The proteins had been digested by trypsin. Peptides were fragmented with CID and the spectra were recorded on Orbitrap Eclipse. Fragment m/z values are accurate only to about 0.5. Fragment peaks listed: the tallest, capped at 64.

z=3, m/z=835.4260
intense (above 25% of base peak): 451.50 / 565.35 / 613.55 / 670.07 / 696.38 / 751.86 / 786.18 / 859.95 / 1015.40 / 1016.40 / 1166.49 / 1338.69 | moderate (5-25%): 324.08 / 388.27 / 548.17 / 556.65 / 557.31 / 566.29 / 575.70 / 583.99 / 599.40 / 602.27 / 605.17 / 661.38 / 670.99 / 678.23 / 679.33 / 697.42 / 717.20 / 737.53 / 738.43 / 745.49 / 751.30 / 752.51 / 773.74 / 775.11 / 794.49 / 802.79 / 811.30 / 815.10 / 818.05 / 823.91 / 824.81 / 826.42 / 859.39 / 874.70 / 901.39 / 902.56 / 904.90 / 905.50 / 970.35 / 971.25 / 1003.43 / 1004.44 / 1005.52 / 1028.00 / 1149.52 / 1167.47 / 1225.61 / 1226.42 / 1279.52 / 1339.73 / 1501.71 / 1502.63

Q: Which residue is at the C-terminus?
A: Lysine [K].

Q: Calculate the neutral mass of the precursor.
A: Result 2503.256 Da; calc: (m/z − 1.00728) × 3.

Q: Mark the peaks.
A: b9++ = 670.07; b8++ = 613.55; b6 = 1015.40; y2 = 565.35; b10++ = 751.86; y3 = 696.38; b9 = 1338.69; b6 M+1 = 1016.40; y6 = 1166.49; b9 M+1 = 1339.73; y5 = 1003.43; b4 = 738.43; y6++ = 583.99; y9++ = 745.49; b5 = 901.39; b8 = 1225.61; y6 M+1 = 1167.47; y6-NH3 = 1149.52; y2 M+1 = 566.29; y3 M+1 = 697.42; b7++ = 556.65; y3-NH3 = 679.33; b8 M+1 = 1226.42; y5 M+1 = 1004.44; b13++ = 970.35; b10 = 1501.71; b12++ = 904.90; b10 M+1 = 1502.63; b5 M+1 = 902.56; y10++ = 802.79; y4-NH3 = 826.42; y7 = 1279.52

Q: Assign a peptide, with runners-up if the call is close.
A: {"[TMTpro]-SSC[Carbamidomethyl]VYNPIIYC[Carbamidomethyl]FMNK[TMTpro]": "99%"}